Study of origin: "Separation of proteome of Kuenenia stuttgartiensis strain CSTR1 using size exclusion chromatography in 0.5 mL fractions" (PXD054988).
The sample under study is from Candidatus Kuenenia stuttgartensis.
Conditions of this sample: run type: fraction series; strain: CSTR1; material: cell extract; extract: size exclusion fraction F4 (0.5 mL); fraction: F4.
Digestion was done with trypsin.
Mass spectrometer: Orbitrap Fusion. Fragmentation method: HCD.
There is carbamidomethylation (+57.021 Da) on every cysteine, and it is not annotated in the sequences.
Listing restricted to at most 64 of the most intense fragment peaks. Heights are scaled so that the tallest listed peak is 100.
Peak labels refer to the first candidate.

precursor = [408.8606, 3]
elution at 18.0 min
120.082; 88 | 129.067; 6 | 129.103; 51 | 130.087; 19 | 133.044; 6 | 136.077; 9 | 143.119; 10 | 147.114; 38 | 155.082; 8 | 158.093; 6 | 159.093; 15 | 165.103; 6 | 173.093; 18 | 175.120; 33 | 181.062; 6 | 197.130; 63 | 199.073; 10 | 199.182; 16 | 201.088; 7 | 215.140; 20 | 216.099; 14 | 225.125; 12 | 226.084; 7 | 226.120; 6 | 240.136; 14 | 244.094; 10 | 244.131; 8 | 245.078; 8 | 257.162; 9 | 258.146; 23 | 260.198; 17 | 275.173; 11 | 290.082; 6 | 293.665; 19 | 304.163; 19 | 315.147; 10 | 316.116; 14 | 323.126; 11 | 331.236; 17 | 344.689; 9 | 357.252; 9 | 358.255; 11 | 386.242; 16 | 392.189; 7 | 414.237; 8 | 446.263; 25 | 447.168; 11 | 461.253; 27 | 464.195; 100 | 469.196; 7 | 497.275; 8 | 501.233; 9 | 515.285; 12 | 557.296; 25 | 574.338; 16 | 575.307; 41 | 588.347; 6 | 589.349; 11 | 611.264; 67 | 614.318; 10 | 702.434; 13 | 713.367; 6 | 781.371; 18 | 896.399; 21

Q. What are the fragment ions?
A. imm(F) (120.082); imm(C(cam)) (133.044); y1-NH3 (158.093); a2 (173.093); y1 (175.120); b2 (201.088); y2 (304.163); KDGL internal (414.237); y3-NH3 (447.168); y3 (464.195); b5 (501.233); y4 (611.264); b6 (614.318); y6 (781.371); y7 (896.399)

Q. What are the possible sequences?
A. AEKDGLFCER
Match probability: 99%